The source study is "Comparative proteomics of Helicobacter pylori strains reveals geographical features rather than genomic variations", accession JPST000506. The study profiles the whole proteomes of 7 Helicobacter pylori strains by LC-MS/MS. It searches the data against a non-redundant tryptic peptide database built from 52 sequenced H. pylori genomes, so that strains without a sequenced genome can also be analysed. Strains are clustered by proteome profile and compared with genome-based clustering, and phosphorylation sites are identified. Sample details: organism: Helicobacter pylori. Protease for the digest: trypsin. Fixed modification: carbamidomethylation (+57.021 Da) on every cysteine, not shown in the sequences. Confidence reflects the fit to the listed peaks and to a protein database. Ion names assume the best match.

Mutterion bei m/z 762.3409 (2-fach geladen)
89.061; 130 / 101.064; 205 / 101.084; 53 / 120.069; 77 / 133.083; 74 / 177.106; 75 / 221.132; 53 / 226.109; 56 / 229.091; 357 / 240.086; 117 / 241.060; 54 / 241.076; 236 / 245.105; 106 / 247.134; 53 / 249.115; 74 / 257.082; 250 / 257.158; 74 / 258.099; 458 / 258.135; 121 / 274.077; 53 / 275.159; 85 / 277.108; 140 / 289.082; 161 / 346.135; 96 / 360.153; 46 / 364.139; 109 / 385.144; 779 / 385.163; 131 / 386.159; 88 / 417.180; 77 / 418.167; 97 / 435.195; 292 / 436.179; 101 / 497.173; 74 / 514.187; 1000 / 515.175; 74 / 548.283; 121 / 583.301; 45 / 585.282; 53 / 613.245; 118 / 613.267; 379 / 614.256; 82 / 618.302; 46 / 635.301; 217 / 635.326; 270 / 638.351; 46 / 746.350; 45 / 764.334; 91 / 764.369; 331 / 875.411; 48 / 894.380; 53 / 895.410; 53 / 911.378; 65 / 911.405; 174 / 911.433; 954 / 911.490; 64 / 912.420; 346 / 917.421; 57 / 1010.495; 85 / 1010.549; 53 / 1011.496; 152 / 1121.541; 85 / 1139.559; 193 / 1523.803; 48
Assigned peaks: 435.195 -> y3 | 548.283 -> y4 | 635.326 -> y5 | 764.369 -> y6 | 911.433 -> y7 | 1010.495 -> y8 | 1139.559 -> y9 | 514.187 -> b4 | 613.267 -> b5 | 618.302 -> y5-NH3 | 746.350 -> y6-H2O | 1121.541 -> y9-H2O | 497.173 -> b4-NH3
Leading candidate: CIQ[Ammonia-loss]EVFESLCQK, 75%